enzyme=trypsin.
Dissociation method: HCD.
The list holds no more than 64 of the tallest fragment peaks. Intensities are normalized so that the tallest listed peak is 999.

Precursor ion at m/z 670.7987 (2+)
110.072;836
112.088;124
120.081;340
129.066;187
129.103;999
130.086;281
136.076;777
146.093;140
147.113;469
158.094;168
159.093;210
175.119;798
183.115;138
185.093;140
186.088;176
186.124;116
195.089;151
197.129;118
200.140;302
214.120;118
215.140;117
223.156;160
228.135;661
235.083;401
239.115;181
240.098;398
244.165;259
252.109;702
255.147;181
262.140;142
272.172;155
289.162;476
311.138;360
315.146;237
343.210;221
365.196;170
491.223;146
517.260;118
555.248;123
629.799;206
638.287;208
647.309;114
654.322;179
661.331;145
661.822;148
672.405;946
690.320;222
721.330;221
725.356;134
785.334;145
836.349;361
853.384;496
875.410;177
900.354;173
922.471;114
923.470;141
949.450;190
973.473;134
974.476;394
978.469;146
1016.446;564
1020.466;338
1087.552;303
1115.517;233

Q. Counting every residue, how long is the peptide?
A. Residue count: 11.

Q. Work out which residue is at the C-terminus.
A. Arginine [R].

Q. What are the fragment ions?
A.
ion	m/z
y1	175.119
y2	289.162
y4	491.223
y5	638.287
y6	785.334
y7	900.354
y1-17	158.094
y6-64	721.330
b2-18	239.115
b2-17	240.098
b3-17	311.138
immonium R-17	112.088
immonium F	120.081

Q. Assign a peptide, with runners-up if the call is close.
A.
- QQALDM(ox)FSDNR 0.99

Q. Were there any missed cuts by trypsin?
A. None present.

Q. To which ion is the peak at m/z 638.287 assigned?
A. The ion y5 gives the peak at m/z 638.287; it corresponds to the last 5 residues (FSDNR), charge 1+.

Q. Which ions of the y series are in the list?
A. y1, y2, y4, y5, y6 and y7.

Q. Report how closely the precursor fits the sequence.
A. The calculated m/z comes out at 670.7986, for an error of +0.1 ppm.